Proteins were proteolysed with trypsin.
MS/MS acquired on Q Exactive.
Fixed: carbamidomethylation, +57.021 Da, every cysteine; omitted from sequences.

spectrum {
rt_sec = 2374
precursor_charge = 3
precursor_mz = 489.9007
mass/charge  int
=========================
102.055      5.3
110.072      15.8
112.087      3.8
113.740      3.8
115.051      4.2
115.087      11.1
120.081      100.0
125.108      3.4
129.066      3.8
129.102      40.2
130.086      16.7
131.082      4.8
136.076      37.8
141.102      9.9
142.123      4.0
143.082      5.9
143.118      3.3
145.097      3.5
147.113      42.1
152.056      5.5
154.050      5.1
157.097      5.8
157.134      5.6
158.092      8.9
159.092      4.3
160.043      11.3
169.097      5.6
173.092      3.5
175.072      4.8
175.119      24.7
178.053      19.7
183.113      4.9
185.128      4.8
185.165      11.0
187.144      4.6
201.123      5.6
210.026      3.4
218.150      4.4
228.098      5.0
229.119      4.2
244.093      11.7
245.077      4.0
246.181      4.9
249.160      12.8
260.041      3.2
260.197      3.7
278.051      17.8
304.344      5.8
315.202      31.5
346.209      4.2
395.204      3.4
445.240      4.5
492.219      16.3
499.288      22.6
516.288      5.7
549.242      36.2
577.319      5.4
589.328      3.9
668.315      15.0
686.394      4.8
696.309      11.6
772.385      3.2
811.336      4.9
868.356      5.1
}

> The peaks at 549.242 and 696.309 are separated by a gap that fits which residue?
The gap amounts to 147.067; the matching residue is phenylalanine (F) at residue mass 147.068.

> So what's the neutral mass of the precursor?
Taking the proton mass 1.00728 off the m/z and then multiplying by 3 gives 1466.680 Da.

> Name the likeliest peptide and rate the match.
1. RYGDGFDGTPSPAK [99%]

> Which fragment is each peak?
112.087 = imm R-17, 120.081 = imm F, 129.102 = y1-18, 130.086 = y1-17, 136.076 = imm Y, 141.102 = int. PA-28, 147.113 = y1, 169.097 = int. PA, 201.123 = y2-17, 218.150 = y2, 315.202 = y3, 492.219 = b4, 499.288 = y5, 549.242 = b5, 668.315 = a6, 696.309 = b6, 772.385 = y8, 811.336 = b7, 868.356 = b8

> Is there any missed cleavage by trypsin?
1, after R1.

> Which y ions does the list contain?
y1, y2, y3, y5 and y8.

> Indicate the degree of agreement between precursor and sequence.
Calculation gives m/z 489.9003, hence an error of +0.9 ppm.

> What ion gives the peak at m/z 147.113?
Assignment for m/z 147.113: y1, i.e. the last residue (K), charge 1+.